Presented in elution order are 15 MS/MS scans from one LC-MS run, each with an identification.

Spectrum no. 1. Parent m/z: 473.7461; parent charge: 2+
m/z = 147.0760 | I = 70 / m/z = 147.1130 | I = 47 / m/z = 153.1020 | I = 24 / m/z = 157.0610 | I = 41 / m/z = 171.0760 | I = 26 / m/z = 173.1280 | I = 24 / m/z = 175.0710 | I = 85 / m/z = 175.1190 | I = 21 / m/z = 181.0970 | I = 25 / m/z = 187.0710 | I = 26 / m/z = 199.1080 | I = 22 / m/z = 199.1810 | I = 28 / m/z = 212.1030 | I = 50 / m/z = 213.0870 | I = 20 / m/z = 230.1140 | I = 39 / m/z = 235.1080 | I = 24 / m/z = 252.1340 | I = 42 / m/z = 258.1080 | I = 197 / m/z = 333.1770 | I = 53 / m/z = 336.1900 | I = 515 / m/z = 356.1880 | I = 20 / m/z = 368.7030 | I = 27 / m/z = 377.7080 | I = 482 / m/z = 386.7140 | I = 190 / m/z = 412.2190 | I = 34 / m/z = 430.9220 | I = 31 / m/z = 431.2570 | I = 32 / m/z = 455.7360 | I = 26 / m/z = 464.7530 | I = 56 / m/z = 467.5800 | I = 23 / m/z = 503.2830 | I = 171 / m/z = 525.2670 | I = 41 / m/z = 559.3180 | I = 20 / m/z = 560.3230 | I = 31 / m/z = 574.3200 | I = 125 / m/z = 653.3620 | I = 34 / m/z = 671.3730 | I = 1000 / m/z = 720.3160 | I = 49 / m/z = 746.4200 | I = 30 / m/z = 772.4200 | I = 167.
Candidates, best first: {"SSTPAGLGEK": 0.99}
Residues whose order the peaks leave open: G6-L7, G8-E9
Assigned peaks:
a2: 147.0760
y1: 147.1130
b2-H2O: 157.0610
b2: 175.0710
int. TP-H2O: 181.0970
int. GE: 187.0710
int. TP: 199.1080
b3-H2O: 258.1080
y3: 333.1770
y7++: 336.1900
y8-H2O++: 377.7080
y8++: 386.7140
y5: 503.2830
int. PAGLGE: 525.2670
y6: 574.3200
y7-H2O: 653.3620
y7: 671.3730
y8: 772.4200

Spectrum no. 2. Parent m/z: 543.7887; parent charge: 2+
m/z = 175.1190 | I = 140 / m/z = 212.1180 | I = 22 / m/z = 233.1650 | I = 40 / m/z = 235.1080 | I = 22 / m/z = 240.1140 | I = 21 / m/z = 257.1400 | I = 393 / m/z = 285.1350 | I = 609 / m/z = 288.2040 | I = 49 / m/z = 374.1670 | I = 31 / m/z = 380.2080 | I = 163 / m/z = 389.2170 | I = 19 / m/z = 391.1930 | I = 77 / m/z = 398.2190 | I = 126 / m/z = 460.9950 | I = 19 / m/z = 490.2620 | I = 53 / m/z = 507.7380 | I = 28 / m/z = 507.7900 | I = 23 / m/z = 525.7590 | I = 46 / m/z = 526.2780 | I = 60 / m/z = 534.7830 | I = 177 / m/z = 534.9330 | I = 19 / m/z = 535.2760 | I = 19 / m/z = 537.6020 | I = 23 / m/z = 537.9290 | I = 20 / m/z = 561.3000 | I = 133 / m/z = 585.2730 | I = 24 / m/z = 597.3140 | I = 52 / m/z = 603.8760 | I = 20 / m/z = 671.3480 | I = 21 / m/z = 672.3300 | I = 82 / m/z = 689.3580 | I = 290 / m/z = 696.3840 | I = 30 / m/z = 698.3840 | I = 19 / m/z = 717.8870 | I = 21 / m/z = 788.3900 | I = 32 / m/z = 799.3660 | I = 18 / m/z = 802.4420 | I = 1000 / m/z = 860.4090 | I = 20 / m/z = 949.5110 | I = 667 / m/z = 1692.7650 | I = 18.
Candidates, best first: {"HFIQAVSER": 0.99}
Residues whose order the peaks leave open: S7-E8
Assigned peaks:
y1: 175.1190
a2: 257.1400
b2: 285.1350
y3-NH3: 374.1670
b3-H2O: 380.2080
int. FIQ: 389.2170
y3: 391.1930
b3: 398.2190
y4: 490.2620
b4: 526.2780
parent-H2O++: 534.7830
parent-NH3++: 535.2760
y5: 561.3000
b5: 597.3140
y6-H2O: 671.3480
y6-NH3: 672.3300
y6: 689.3580
b6: 696.3840
y7: 802.4420
y8: 949.5110

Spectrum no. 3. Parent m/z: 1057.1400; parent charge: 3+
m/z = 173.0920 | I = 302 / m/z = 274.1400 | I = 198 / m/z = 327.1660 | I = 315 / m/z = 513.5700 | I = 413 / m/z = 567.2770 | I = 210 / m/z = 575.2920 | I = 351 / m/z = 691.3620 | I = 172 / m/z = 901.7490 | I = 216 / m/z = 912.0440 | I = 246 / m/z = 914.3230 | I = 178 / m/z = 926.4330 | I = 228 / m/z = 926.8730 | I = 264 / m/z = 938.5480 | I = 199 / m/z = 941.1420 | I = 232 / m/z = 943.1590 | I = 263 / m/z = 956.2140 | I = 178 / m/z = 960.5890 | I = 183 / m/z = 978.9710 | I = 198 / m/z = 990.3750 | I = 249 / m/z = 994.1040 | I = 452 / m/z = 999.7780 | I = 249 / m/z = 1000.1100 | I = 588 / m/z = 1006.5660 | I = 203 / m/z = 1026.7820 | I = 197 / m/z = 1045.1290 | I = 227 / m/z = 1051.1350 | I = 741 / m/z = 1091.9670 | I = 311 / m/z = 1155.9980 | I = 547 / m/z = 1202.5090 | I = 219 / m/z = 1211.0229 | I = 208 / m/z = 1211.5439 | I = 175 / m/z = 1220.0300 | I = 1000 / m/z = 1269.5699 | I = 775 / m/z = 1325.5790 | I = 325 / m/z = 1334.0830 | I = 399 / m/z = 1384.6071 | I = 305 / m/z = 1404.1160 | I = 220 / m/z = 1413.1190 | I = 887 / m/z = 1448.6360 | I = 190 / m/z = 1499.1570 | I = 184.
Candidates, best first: {"TATAGTEVQQDTDTNSGSGTGGGAAAGDTKGEEK": 0.90}
Residues whose order the peaks leave open: T1-A2, D11-G22, G23-D28, T29-K34
Assigned peaks:
b2: 173.0920
b3: 274.1400
b4-H2O: 327.1660
y12++: 567.2770
y6: 691.3620
y32+++: 999.7780
y32+++ M+1: 1000.1100
parent-H2O+++: 1051.1350
y24++: 1091.9670
y25++: 1155.9980
y26-H2O++: 1211.0229
y26++: 1220.0300
y27++: 1269.5699
y28-NH3++: 1325.5790
y28++: 1334.0830
y29++: 1384.6071
y30-H2O++: 1404.1160
y30++: 1413.1190
y31++: 1448.6360
y32++: 1499.1570

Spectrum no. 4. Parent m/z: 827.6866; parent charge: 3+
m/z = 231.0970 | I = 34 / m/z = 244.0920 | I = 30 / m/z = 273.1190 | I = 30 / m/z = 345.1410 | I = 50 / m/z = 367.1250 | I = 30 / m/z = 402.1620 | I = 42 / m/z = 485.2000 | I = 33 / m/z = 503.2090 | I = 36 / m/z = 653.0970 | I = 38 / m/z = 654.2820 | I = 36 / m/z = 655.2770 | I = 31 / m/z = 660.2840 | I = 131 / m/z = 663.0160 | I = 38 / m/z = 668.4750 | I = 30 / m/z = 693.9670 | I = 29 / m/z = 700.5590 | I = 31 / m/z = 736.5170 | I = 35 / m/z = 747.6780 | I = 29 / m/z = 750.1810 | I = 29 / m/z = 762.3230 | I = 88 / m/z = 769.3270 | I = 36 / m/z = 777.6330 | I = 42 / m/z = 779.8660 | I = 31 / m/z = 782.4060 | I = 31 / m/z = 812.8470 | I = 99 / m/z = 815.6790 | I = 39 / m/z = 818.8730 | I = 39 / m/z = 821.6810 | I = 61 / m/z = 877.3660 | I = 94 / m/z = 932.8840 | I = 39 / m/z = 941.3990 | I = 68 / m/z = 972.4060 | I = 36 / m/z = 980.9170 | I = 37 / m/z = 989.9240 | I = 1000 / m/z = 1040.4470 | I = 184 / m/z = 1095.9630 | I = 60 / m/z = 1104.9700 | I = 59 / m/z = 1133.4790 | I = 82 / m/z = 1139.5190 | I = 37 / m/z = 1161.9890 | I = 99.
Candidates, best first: {"SAGGETPQETGEMETDRGETGGER": 0.90}
Residues whose order the peaks leave open: S1-A2, G11-R24
Assigned peaks:
int. ET: 231.0970
int. GGE: 244.0920
b4: 273.1190
int. GGET: 345.1410
b5: 402.1620
b6-H2O: 485.2000
b6: 503.2090
y12-H2O++: 660.2840
y14++: 762.3230
y15++: 812.8470
parent-H2O+++: 821.6810
y16++: 877.3660
y17-NH3++: 932.8840
y17++: 941.3990
y18-H2O++: 980.9170
y18++: 989.9240
y19++: 1040.4470
y20-H2O++: 1095.9630
y20++: 1104.9700
y21++: 1133.4790
y22++: 1161.9890

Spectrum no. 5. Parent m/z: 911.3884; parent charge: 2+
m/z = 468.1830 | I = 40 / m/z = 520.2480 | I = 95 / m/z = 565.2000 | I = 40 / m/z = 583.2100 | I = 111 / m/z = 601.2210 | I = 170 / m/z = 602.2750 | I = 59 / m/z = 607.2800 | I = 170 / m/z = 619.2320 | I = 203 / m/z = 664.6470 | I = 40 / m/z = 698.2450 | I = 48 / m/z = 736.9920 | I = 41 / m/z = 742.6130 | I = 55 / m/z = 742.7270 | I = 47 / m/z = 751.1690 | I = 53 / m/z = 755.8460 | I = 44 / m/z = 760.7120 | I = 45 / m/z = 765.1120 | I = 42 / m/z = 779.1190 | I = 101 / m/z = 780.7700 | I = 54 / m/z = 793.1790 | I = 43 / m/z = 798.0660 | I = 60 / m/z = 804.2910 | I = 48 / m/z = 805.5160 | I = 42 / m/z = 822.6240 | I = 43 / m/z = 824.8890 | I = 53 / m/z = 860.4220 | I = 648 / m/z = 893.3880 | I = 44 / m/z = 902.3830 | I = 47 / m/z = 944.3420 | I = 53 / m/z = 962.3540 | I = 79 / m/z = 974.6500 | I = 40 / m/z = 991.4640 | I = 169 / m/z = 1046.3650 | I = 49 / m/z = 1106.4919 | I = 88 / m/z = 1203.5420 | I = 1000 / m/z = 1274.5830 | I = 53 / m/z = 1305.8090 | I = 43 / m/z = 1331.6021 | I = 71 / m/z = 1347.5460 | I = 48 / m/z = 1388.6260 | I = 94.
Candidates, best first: {"SSSGDGGAPDMPGVSGSGSGR": 0.90}
Residues whose order the peaks leave open: S1-D5, P12-V14, G16-R21
Assigned peaks:
y6: 520.2480
b8-H2O: 601.2210
y13++: 602.2750
y7: 607.2800
b8: 619.2320
y10: 860.4220
parent-H2O++: 902.3830
b11-H2O: 944.3420
b11: 962.3540
y11: 991.4640
y12: 1106.4919
y13: 1203.5420
y14: 1274.5830
y15: 1331.6021
y16: 1388.6260

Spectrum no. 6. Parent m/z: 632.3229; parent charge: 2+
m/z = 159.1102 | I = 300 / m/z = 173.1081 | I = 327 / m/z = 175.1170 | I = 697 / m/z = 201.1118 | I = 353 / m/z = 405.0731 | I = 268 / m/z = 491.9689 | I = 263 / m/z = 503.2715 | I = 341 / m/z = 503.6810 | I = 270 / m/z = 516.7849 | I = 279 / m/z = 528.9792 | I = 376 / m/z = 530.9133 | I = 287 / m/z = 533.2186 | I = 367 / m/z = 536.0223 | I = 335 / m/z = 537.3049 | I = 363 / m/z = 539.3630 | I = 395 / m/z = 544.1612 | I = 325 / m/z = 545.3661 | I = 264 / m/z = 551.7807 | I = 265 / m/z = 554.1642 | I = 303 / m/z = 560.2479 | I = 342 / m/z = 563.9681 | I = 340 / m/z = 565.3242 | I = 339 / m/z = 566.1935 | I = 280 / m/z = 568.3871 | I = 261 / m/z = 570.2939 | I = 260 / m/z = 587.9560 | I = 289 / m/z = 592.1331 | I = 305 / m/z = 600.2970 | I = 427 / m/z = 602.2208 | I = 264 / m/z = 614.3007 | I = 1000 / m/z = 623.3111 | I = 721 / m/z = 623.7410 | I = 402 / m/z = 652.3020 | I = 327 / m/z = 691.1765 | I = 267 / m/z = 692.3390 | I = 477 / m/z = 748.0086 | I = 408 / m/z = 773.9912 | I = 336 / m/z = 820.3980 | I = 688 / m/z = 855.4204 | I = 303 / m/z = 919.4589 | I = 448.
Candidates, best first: {"ATATVQSMGLER": 0.90}
Residues whose order the peaks leave open: A1-T4, S7-E11
Assigned peaks:
y1: 175.1170
parent-H2O++: 623.3111
y6: 692.3390
y7: 820.3980
y8: 919.4589

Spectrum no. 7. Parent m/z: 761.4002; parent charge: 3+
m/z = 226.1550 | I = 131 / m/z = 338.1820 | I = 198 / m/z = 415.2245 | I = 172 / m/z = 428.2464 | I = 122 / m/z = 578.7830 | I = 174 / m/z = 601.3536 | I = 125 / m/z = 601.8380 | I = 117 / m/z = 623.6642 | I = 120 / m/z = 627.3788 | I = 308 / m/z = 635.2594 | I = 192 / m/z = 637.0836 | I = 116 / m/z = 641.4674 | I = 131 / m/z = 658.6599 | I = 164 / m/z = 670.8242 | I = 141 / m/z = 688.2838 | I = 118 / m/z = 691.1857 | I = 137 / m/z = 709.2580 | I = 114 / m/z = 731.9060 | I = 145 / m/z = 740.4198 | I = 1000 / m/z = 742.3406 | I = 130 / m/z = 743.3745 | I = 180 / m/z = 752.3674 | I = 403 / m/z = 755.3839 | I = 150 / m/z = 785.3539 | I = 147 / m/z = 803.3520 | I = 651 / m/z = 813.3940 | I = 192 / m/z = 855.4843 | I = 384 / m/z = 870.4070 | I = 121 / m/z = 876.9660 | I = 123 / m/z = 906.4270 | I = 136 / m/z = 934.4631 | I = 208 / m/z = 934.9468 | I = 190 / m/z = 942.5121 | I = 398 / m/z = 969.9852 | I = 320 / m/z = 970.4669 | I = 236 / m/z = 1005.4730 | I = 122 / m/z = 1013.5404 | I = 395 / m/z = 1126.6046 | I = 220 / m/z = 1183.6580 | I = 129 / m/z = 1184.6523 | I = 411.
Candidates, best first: {"NTKADASDPKQIASPMPGNVLK": 0.90}
Residues whose order the peaks leave open: N1-K3, A6-D8, P9-Q11, P15-M16, P17-K22
Assigned peaks:
int. PK: 226.1550
b4: 415.2245
y8++: 428.2464
b11++: 578.7830
y6: 627.3788
y14-NH3++: 731.9060
y14++: 740.4198
parent-H2O+++: 755.3839
b8-H2O: 785.3539
b8: 803.3520
y8: 855.4843
y17++: 876.9660
y9: 942.5121
y19++: 969.9852
y10: 1013.5404

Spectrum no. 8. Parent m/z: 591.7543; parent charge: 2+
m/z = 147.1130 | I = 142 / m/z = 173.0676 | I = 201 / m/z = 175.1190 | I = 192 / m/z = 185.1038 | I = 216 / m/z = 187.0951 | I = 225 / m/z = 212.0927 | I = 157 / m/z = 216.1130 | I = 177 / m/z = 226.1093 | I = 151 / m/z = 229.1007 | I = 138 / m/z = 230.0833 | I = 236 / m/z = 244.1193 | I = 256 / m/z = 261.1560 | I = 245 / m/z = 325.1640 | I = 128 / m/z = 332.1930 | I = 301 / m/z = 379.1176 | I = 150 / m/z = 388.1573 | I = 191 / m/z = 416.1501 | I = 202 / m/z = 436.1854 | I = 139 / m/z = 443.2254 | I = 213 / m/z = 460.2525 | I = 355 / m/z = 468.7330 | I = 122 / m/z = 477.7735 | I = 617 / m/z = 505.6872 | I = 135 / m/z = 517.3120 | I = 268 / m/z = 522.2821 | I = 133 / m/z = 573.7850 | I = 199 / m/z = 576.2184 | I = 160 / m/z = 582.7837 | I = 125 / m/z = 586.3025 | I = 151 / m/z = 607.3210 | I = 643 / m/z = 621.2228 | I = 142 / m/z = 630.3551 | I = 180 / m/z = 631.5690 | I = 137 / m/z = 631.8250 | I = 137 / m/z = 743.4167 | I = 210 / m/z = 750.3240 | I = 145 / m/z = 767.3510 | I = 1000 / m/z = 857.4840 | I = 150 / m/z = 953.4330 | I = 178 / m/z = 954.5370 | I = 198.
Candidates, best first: {"DGGWC[+57.0215]FQANK": 0.99}
Residues whose order the peaks leave open: D1-G3
Assigned peaks:
y1: 147.1130
y2: 261.1560
y3: 332.1930
y4-NH3: 443.2254
y4: 460.2525
y5: 607.3210
y6-NH3: 750.3240
y6: 767.3510
y7: 953.4330

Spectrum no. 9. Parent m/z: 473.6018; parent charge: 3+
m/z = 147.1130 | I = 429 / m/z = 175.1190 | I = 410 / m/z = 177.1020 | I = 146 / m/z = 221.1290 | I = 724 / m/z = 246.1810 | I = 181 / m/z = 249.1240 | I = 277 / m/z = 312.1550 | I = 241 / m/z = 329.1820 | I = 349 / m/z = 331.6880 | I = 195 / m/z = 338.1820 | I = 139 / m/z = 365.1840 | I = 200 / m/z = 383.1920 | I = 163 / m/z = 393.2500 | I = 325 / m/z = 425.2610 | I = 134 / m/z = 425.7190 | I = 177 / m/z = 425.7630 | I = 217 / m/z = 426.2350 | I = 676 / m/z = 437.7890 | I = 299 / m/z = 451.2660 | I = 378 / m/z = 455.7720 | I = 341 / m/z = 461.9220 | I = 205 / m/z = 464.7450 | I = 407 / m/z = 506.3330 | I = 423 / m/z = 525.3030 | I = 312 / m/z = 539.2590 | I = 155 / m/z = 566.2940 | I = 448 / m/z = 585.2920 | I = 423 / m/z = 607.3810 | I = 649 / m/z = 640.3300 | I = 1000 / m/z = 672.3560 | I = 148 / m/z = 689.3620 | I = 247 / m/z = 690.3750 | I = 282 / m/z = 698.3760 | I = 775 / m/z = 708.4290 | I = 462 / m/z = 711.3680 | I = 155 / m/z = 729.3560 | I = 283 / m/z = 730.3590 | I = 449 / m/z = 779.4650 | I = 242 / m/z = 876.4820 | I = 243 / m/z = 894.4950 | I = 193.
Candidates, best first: {"KEAPVDATTIFVK": 0.99}
Residues whose order the peaks leave open: K1-A3
Assigned peaks:
y1: 147.1130
y2: 246.1810
b3-NH3: 312.1550
b3: 329.1820
int. APVD: 383.1920
y3: 393.2500
b4: 426.2350
y4: 506.3330
b5: 525.3030
int. PVDATT: 585.2920
y5: 607.3810
b6: 640.3300
y6: 708.4290
b7: 711.3680
y7: 779.4650
y8-H2O: 876.4820
y8: 894.4950

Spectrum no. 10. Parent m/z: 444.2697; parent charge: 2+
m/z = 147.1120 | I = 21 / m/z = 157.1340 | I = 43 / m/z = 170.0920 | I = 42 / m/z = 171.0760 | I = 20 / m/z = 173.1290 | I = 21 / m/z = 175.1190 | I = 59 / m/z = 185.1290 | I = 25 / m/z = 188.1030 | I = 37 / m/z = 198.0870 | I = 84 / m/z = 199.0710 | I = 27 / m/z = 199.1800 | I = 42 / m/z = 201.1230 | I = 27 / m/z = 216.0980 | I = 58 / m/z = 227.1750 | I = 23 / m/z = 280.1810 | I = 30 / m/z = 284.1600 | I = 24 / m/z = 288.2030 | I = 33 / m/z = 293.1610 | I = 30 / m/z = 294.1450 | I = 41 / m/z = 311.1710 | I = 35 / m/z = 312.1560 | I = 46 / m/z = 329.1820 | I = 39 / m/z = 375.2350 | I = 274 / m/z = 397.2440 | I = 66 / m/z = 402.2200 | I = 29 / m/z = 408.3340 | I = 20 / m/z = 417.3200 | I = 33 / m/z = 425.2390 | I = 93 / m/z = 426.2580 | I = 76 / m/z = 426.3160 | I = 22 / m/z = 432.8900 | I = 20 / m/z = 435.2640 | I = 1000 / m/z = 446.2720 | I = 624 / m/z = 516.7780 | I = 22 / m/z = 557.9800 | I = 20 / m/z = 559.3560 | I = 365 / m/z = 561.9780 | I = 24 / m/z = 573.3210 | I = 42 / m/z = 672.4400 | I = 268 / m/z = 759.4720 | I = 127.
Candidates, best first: {"QSLLASLR": 0.99}
Residues whose order the peaks leave open: none
Assigned peaks:
int. LA-CO: 157.1340
int. SL-CO: 173.1290
y1: 175.1190
int. LA: 185.1290
a2: 188.1030
b2-H2O: 198.0870
b2-NH3: 199.0710
int. LL-CO: 199.1800
int. SL: 201.1230
b2: 216.0980
int. LL: 227.1750
y5++: 280.1810
y2: 288.2030
b3-H2O: 311.1710
b3-NH3: 312.1560
b3: 329.1820
y3: 375.2350
b4-NH3: 425.2390
parent-H2O++: 435.2640
y4: 446.2720
y5: 559.3560
y6: 672.4400
y7: 759.4720

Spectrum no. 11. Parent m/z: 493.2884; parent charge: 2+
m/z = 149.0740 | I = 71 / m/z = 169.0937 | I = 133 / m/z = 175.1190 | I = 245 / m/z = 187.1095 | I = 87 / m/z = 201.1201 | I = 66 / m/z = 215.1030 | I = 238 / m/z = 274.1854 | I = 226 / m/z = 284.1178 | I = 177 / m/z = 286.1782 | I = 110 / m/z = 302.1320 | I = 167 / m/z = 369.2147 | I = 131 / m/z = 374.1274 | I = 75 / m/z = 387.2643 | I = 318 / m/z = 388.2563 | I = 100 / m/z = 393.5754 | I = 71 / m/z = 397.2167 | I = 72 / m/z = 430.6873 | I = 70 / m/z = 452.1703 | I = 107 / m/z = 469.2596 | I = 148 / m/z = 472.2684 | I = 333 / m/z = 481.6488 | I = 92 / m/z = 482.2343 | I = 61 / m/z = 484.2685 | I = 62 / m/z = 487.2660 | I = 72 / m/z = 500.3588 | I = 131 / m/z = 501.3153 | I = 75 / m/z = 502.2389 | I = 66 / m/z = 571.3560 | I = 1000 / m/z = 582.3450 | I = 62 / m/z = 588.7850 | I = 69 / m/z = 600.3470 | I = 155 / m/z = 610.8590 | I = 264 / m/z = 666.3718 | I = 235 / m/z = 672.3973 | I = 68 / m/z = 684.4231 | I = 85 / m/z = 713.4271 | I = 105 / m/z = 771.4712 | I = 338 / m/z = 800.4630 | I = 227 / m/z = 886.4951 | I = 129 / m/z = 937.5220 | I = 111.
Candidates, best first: {"VDSLPSLVR": 0.99}
Residues whose order the peaks leave open: P5-S6
Assigned peaks:
y1: 175.1190
a2: 187.1095
b2: 215.1030
y2: 274.1854
y5++: 286.1782
b3: 302.1320
y3: 387.2643
y5: 571.3560
y7: 771.4712
y8: 886.4951

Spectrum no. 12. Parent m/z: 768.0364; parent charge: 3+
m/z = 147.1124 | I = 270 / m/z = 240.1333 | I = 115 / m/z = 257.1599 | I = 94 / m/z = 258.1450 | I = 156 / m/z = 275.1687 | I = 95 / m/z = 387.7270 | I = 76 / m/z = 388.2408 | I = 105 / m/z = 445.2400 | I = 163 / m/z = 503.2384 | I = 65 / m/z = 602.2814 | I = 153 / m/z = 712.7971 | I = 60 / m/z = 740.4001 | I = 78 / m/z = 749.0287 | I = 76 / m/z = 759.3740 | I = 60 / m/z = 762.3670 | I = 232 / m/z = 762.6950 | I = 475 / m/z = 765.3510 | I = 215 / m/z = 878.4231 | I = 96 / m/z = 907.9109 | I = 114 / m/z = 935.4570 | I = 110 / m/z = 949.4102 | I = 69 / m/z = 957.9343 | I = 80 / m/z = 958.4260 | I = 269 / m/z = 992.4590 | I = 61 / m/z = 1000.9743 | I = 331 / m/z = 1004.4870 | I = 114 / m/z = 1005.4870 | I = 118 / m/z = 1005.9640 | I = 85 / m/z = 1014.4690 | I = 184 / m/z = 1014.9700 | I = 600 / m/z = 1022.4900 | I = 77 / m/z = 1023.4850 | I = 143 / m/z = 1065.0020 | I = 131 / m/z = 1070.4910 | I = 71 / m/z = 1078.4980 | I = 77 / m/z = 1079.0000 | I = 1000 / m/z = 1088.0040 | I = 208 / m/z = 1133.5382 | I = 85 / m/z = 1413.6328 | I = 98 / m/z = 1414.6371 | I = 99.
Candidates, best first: {"RC[+57.0215]WVYLGSFEDDRETLQK": 0.99}
Residues whose order the peaks leave open: R1-V4, R13-T15
Assigned peaks:
y1: 147.1124
y2-H2O: 257.1599
y2-NH3: 258.1450
y2: 275.1687
y6++: 387.7270
y7++: 445.2400
b8-NH3++: 503.2384
b4: 602.2814
parent-NH3+++: 762.3670
parent-NH3+++ M+1: 762.6950
b5: 765.3510
b6: 878.4231
b7: 935.4570
b15-NH3++: 949.4102
b15++: 957.9343
y8: 1004.4870
y8 M+1: 1005.4870
b16-NH3++: 1005.9640
b16++: 1014.4690
b8: 1022.4900
y17-NH3++: 1065.0020
b17++: 1078.4980
y9: 1133.5382
b11: 1413.6328
b11 M+1: 1414.6371

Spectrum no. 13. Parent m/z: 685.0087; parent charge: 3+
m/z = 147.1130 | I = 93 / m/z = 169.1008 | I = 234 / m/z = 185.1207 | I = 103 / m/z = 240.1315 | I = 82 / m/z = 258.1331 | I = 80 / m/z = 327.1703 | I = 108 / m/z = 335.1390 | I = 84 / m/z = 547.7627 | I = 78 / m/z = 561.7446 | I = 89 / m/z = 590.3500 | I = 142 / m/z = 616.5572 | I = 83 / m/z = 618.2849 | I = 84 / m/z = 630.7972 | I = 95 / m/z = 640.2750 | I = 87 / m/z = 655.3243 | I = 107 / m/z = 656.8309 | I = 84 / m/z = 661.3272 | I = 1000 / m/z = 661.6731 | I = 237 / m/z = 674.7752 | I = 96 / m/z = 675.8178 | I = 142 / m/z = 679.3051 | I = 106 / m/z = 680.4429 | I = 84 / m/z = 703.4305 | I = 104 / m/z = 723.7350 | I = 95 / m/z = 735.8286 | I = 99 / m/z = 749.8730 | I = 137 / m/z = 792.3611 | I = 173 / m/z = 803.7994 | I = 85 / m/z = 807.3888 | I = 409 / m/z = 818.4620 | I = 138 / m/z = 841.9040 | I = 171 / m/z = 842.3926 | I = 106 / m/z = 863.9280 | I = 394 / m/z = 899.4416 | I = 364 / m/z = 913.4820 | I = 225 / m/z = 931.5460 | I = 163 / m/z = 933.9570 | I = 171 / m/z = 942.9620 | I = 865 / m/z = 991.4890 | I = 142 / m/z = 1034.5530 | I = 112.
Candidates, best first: {"APSALDGEDHEIDIASLTAK": 0.99}
Residues whose order the peaks leave open: G7-E11, A15-A19
Assigned peaks:
y1: 147.1130
b4: 327.1703
b11++: 561.7446
y6: 590.3500
b12++: 618.2849
y19+++: 661.3272
y7: 703.4305
y14++: 749.8730
y15++: 807.3888
y8: 818.4620
y16++: 863.9280
y17++: 899.4416
y9: 931.5460
y18-H2O++: 933.9570
y18++: 942.9620
y19++: 991.4890

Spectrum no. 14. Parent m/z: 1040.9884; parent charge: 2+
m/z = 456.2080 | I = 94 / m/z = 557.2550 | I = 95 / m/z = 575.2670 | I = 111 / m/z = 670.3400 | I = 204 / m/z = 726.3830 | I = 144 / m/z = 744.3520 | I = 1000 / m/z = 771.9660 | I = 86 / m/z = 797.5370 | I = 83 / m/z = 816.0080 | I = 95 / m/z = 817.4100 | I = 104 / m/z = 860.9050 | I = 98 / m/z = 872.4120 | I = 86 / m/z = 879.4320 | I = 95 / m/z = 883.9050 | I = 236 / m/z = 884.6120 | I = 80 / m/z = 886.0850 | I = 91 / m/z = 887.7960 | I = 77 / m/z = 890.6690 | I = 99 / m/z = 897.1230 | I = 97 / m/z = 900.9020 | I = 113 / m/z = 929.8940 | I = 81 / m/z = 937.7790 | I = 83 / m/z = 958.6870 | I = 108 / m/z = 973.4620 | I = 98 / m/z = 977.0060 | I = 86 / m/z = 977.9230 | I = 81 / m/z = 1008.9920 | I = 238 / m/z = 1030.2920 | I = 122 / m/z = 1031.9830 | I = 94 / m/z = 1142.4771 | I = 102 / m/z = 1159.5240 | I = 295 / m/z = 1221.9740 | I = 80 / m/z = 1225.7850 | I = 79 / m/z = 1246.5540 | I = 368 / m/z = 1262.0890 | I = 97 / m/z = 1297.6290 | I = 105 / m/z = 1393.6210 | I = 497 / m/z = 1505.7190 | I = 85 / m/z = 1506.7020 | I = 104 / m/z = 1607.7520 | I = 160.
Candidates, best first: {"DASSLTLFSGETQPGQDEAK": 0.90}
Residues whose order the peaks leave open: D1-L5, G10-E11, P14-K20
Assigned peaks:
b5-H2O: 456.2080
b6-H2O: 557.2550
b6: 575.2670
b7-H2O: 670.3400
y7: 744.3520
b8-H2O: 817.4100
y8: 872.4120
y9: 973.4620
parent-H2O++: 1031.9830
y11: 1159.5240
y12: 1246.5540
y13: 1393.6210
y14: 1506.7020
y15: 1607.7520

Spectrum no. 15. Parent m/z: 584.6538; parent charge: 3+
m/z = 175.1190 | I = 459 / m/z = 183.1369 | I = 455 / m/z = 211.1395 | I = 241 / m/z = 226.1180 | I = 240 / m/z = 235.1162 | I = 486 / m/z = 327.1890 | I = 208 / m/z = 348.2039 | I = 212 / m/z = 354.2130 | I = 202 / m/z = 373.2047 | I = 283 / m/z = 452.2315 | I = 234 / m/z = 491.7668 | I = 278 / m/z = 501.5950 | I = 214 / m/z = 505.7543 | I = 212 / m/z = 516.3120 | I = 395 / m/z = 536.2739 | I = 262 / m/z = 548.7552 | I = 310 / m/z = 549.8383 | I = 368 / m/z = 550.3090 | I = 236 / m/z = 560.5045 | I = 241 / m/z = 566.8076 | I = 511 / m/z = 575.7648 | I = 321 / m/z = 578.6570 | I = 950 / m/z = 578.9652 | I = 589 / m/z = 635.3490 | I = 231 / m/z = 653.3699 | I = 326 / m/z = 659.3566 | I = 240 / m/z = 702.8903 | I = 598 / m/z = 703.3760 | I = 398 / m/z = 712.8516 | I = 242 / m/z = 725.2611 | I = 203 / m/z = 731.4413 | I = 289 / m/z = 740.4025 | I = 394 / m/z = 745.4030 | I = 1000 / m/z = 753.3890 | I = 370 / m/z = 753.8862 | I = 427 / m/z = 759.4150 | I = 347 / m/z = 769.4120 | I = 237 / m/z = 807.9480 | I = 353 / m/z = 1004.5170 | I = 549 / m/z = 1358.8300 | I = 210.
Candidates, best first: {"HPISSLLTYSHLLDR": 0.99}
Residues whose order the peaks leave open: S5-L6, L12-D14
Assigned peaks:
y1: 175.1190
b2: 235.1162
y5++: 327.1890
b3: 348.2039
y7++: 452.2315
y4: 516.3120
y9-H2O++: 550.3090
parent-H2O+++: 578.6570
b6: 635.3490
y5: 653.3699
y11++: 659.3566
y12++: 702.8903
y6: 740.4025
y13++: 759.4150
y14++: 807.9480
y8: 1004.5170

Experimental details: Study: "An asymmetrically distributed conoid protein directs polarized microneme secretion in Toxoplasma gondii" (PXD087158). The analysed material came from Toxoplasma gondii ME49. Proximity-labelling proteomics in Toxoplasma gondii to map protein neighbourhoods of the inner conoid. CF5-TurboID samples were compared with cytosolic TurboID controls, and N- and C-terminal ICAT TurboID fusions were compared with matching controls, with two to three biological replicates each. Biotinylated proteins enriched on streptavidin magnetic beads, separated by SDS-PAGE, in-gel reduced, alkylated and trypsin-digested; peptides analysed by LC-MS/MS on Orbitrap Astral and Orbitrap Eclipse. Protease for the digest: trypsin.